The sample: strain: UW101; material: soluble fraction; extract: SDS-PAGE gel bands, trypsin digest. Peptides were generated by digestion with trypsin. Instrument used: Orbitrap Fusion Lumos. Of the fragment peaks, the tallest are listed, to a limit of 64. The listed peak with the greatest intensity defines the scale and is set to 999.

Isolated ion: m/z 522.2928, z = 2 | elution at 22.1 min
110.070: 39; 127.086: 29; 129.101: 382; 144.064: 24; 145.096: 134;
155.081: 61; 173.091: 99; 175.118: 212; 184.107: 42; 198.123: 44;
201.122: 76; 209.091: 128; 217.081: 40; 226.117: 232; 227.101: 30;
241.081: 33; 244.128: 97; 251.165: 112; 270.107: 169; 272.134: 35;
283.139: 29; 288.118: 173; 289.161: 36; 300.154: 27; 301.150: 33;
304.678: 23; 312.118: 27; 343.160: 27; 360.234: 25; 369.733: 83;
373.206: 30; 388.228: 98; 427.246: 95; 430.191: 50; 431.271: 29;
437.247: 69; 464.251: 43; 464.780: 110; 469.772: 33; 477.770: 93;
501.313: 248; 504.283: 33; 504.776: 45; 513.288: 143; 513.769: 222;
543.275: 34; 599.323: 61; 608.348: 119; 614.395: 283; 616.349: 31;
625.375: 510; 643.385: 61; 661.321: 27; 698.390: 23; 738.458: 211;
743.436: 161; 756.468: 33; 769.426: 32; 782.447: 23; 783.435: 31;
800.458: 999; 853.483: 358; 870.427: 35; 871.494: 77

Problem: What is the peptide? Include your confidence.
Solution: DKGEIIVNR
Probability: 99%

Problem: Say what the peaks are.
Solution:
* 800.458 = y7
* 614.395 = y5
* 501.313 = y4
* 226.117 = b2-H2O
* 175.118 = y1
* 743.436 = y6
* 513.288 = p-H2O(2+)
* 464.780 = y8(2+)
* 388.228 = y3
* 244.128 = b2
* 430.191 = b4
* 289.161 = y2
* 272.134 = y2-NH3
* 543.275 = b5
* 301.150 = b3
* 783.435 = y7-NH3
* 227.101 = b2-NH3
* 283.139 = b3-H2O
* 300.154 = internal GEI
* 782.447 = y7-H2O